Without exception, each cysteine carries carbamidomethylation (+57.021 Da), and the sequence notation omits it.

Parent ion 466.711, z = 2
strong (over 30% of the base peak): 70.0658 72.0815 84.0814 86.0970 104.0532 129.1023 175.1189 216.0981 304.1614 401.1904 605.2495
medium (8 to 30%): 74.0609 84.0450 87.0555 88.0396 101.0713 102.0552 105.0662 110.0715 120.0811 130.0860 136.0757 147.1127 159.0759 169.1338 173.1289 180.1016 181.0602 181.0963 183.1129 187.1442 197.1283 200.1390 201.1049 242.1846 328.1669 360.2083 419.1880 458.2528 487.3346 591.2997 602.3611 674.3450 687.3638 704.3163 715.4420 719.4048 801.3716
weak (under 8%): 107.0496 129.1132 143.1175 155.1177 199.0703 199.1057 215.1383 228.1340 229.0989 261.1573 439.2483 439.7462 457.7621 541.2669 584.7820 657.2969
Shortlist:
1. MPVADDER (99%)
Mods: none
Calculated monoisotopic mass: 931.4069 Da
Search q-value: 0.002
Protein: Uncharacterized protein (A0A7M7IMA8)
Protein's organism: Nasonia vitripennis
Neutral mass: 931.407 Da
Peak labels: imm(P) at 70.0658 | imm(V) at 72.0815 | imm(E-H2O) at 84.0450 | imm(D) at 88.0396 | imm(E) at 102.0552 | imm(M) at 104.0532 | imm(R) at 129.1132 | y1 at 175.1189 | a2 at 201.1049 | b2 at 229.0989 | y2 at 304.1614 | b3 at 328.1669 | y7(2+) at 401.1904 | y3 at 419.1880 | y5 at 605.2495 | y6 at 704.3163 | y7 at 801.3716

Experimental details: Sampled organism(s): Nasonia vitripennis. Protein digestion was performed with trypsin. The instrument used was Q Exactive HF.